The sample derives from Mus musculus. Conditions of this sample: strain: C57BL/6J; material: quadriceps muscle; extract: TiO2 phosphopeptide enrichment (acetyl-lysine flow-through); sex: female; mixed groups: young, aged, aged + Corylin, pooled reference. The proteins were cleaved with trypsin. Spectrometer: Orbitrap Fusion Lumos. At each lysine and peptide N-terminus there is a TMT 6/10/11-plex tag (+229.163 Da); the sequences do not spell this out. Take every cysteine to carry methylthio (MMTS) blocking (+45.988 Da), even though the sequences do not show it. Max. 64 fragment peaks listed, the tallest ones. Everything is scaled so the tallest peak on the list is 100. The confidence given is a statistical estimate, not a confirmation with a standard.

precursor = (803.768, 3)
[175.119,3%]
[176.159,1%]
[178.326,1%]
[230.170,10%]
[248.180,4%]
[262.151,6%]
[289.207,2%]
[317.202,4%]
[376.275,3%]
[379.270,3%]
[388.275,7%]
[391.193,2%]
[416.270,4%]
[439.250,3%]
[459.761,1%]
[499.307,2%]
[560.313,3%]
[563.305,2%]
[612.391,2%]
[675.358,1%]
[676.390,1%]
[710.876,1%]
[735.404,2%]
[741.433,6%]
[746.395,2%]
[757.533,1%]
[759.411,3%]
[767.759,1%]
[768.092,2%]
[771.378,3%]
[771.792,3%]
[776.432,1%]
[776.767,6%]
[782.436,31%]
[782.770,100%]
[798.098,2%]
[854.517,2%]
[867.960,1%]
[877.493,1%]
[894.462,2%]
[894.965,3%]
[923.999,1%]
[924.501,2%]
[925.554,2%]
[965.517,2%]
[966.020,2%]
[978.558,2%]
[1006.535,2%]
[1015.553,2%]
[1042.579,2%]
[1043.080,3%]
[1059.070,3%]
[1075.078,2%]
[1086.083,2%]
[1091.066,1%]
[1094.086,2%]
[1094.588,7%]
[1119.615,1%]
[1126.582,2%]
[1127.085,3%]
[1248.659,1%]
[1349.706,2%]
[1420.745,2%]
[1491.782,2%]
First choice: SVM(+15.99)LQ(+0.98)IAATELEKEESR (95%)
Calculated mass: 2408.2874 Da
Bonds covered: 14 of 16
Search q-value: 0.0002
Taxon: Mus musculus
Order not shown by the fragments: Q5-I6, K13-E14
Annotated peaks: y1 175.119, tag ion 230.170, y2 262.151, a1 289.207, b1 317.202, a2 388.275, y3 391.193, b2 416.270, y5++ 439.250, b3-CH4SO 499.307, y7++ 560.313, b3 563.305, b4-CH4SO 612.391, y9++ 675.358, b4 676.390, y10++ 710.876, b5-CH4SO 741.433, y11++ 746.395, precursor-CH4SO+++ 782.436, precursor-NH3+++ 798.098, b6-CH4SO 854.517, y5 877.493, y14++ 923.999, y14++ isotope 924.501, b7-CH4SO 925.554, y6 1006.535, b8-H2O 1042.579, y7 1119.615, y8 1248.659, y9 1349.706, y10 1420.745, y11 1491.782